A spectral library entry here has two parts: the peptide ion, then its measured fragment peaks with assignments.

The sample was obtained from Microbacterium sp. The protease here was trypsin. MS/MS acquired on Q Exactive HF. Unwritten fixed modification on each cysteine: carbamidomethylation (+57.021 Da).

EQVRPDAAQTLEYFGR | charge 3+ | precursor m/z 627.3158
136.076	100	imm Y
143.118	20	?
173.129	94	?
175.120	62	y1
183.076	20	?
187.146	30	int(TL-CO)
215.139	23	int(TL)
240.096	18	b2-H2O
325.119	22	?
379.213	18	y3
542.274	83	y4
671.318	88	y5
707.347	25	b6-H2O
725.369	18	b6
778.387	19	b7-H2O
784.399	30	y6
796.391	27	b7
867.433	31	b8
885.449	79	y7
923.465	26	?
Estimated confidence: almost certain, 99%

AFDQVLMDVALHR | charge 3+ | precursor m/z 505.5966
110.071	3	imm H
120.081	100	imm F
133.061	11	?
136.076	10	?
158.093	2	y1-NH3
169.134	3	?
171.149	3	?
175.119	18	y1
183.113	2	?
185.164	8	int(VL-CO)
191.118	52	a2
200.140	2	?
213.159	4	int(VL)
215.139	2	?
217.135	5	?
219.112	11	b2
227.066	3	?
244.093	36	int(DQ)
245.126	2	?
263.101	5	int(FD)
302.478	3	?
312.177	6	y2
326.135	3	?
343.161	15	int(DQV)
360.156	2	int(LMD)
375.235	8	?
391.160	2	int(FDQ)
425.262	9	y3
474.302	9	?
496.298	16	y4
516.241	5	?
573.374	5	?
595.366	12	y5
644.413	2	?
710.393	17	y6
739.383	4	?
841.433	23	y7
941.514	2	?
954.522	19	y8
1053.590	6	y9
Estimated confidence: almost certain, 99%

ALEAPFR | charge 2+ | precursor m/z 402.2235
56.050	5	?
70.066	54	imm P
72.081	48	?
72.330	5	?
74.061	6	?
84.045	6	imm E-H2O
86.097	100	imm L/I
120.081	30	imm F
129.102	7	?
147.113	7	?
157.134	66	a2
173.129	31	?
175.119	36	y1
185.128	20	b2
213.757	6	?
225.043	8	?
239.095	7	?
419.241	20	y3
490.278	17	y4
506.275	8	?
550.299	5	?
601.309	6	y5-H2O
603.329	9	?
619.320	25	y5
Estimated confidence: almost certain, 98%